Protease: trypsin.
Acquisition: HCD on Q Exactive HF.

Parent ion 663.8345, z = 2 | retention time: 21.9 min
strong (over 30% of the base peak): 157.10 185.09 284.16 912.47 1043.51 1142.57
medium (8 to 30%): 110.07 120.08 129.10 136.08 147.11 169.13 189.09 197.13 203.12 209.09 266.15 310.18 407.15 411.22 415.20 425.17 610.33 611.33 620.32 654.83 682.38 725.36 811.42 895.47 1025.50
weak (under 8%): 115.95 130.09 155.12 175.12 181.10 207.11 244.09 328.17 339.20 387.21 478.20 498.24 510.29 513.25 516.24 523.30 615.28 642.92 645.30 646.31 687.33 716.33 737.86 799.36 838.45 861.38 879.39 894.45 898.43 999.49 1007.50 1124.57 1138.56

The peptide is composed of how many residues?
12 residues long.

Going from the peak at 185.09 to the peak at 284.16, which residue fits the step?
The gap is 99.07, which matches valine (V), residue mass 99.07.

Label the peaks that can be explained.
147.11: y1 | 310.18: y2 | 411.22: y3 | 510.29: y4 | 611.33: y5 | 682.38: y6 | 811.42: y7 | 912.47: y8 | 1043.51: y9 | 1142.57: y10 | 620.32: y11++ | 185.09: b2 | 284.16: b3 | 415.20: b4 | 716.33: b7 | 129.10: y1-H2O | 130.09: y1-NH3 | 894.45: y8-H2O | 1025.50: y9-H2O | 513.25: y9-H2O++ | 1124.57: y10-H2O | 266.15: b3-H2O | 498.24: b5-H2O | 799.36: b8-H2O | 898.43: b9-H2O | 999.49: b10-H2O | 157.10: a2 | 387.21: a4 | 654.83: p-H2O++ | 169.13: internal PV-CO | 197.13: internal PV | 328.17: internal PVM | 136.08: immonium Y

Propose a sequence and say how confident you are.
  SPVMTEATVTYK - 0.99
Probably co-isolated: EPDTATSFDQGLDSPAAHK, 3+, precursor 662.97. Ions: 523.30: y5 | 610.33: y6 | 725.36: y7 | 838.45: y8 | 895.47: y9 | 1138.56: y11